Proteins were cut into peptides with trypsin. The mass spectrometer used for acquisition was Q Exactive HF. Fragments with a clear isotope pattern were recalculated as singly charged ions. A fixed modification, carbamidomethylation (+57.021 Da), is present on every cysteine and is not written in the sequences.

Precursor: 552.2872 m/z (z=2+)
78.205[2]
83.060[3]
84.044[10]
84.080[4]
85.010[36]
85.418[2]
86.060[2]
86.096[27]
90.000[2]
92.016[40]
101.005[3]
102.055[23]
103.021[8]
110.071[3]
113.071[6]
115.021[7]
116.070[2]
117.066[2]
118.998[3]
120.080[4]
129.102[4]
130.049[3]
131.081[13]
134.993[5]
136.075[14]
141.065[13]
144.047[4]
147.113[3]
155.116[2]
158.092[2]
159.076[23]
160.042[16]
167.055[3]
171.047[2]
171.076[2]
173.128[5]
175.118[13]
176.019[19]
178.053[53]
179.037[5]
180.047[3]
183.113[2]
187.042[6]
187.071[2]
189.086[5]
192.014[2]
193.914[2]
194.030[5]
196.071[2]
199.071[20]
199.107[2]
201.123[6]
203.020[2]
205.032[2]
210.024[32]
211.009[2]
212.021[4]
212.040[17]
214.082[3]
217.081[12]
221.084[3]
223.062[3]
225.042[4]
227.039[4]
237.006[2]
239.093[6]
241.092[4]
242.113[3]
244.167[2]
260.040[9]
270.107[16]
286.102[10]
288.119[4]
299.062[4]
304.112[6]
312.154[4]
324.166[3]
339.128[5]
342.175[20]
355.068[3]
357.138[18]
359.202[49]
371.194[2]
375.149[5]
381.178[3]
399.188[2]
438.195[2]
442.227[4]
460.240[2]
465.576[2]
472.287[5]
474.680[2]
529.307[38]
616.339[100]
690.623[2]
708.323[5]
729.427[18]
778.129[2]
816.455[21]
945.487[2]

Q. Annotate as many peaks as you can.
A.
175.118 y1+ +R
359.202 y3+ +PS
472.287 y4+ +I
529.307 y5+ +G
616.339 y6+ +S
729.427 y7+ +I
816.455 y8+ +S
945.487 y9+ +E
159.076 b2+ +AS
288.119 b3+ +E
375.149 b4+ +S
158.092 y1-NH3+
342.175 y3-NH3+
141.065 b2-H2O+
270.107 b3-H2O+
357.138 b4-H2O+
131.081 a2+
173.128 SI-CO internal
183.113 SI-H2O internal
189.086 SE-CO internal
199.071 SE-H2O internal
201.123 SI internal
217.081 SE internal
286.102 SES-H2O internal
304.112 SES internal
84.044 imm. E-H2O
86.096 imm. L/I
102.055 imm. E

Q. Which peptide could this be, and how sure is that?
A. ASESISGIPSR
Conf.: 99%

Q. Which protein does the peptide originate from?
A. Immunoglobulin kappa variable 5-48 (Igkv5-48, P01642), residues 71 to 81.

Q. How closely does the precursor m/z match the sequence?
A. Theoretical m/z 552.2882; mass error -1.8 ppm.

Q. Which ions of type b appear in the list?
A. b2, b3 and b4.